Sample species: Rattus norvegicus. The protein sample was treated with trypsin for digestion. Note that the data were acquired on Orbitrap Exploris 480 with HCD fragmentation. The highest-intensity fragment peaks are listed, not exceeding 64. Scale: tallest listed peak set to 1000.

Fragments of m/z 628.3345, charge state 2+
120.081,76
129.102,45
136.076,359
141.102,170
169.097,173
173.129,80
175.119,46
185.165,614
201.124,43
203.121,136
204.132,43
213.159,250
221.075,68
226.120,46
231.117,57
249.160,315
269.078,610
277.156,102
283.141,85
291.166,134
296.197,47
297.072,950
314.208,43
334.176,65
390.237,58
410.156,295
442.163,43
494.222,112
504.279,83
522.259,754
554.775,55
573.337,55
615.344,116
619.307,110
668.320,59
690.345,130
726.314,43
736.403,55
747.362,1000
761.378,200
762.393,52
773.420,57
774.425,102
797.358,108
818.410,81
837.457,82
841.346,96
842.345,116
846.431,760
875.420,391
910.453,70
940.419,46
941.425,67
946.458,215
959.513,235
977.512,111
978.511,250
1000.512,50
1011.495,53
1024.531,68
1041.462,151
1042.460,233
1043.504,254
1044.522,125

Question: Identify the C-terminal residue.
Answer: Arginine, written R.

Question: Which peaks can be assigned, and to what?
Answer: y11²⁺ (522.259); a2 (185.165); y9 (875.420); y11 (1043.504); b2 (213.159); y10 (946.458); y7 (761.378); y4 (494.222); PAGG internal (283.141); PAG internal (226.120); y1 (175.119)

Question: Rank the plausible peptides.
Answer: VLPAGGPAVAC[Methylthio]VR
Est. probability: 99%
Not ruled out: none in contention
Probably mixed in: C[Methylthio]FIVGADNVGSK (2+), giving y3 (291.166); b2 (297.072); y4 (390.237); b3 (410.156); y5 (504.279); y6 (619.307); y7 (690.345); y8 (747.362); y9 (846.431); y10 (959.513)